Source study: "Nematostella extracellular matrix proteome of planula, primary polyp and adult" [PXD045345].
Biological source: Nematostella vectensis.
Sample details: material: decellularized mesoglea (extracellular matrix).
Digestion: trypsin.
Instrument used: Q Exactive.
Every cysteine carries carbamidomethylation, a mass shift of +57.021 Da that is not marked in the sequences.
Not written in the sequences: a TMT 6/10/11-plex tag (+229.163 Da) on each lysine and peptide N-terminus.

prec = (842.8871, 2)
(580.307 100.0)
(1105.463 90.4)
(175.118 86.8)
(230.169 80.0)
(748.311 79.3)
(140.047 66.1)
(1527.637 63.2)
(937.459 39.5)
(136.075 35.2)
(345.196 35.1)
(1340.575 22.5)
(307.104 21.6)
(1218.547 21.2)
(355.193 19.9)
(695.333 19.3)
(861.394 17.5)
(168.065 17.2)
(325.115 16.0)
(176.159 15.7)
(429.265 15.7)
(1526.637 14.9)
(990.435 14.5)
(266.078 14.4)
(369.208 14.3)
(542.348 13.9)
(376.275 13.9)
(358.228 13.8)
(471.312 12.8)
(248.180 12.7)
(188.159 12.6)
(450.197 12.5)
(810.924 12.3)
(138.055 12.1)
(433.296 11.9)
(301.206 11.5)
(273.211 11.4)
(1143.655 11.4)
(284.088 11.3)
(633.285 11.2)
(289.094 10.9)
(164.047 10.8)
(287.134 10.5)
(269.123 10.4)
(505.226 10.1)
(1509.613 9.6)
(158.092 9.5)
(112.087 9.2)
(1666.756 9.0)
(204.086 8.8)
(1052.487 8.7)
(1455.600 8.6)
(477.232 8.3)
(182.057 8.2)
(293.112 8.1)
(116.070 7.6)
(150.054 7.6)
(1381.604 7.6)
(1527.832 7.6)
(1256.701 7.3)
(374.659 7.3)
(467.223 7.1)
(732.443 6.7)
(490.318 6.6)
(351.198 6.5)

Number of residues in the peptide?
The peptide has 11 residues.

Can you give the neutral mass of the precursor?
M = (m/z − 1.00728) × 2 = 1683.760 Da.

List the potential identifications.
DCQDIEDLYER
ID confidence: 99%
Next best: -

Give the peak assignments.
y1 +R 175.118, y3 +YE 467.223, y4 +L 580.307, y5 +D 695.333, y7 +IE 937.459, y8 +D 1052.487, y10 +CQ 1340.575, b1 +D 345.196, b2 +C 505.226, b3 +Q 633.285, b4 +D 748.311, b5 +I 861.394, b6 +E 990.435, b7 +D 1105.463, b8 +L 1218.547, b9 +Y 1381.604, y1-NH3 158.092, y2-NH3 287.134, y3-NH3 450.197, a2 477.232, internal-CQ 289.094, internal-YE 293.112, Imm-R-NH3 112.087, Imm-Y 136.075, whole tag 230.169

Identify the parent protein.
Rab GDP dissociation inhibitor (NEMVEDRAFT_v1g163393, A7RW44), residues 417 to 427.

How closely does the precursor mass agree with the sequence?
Calculated m/z: 842.8879; error: -1.0 ppm.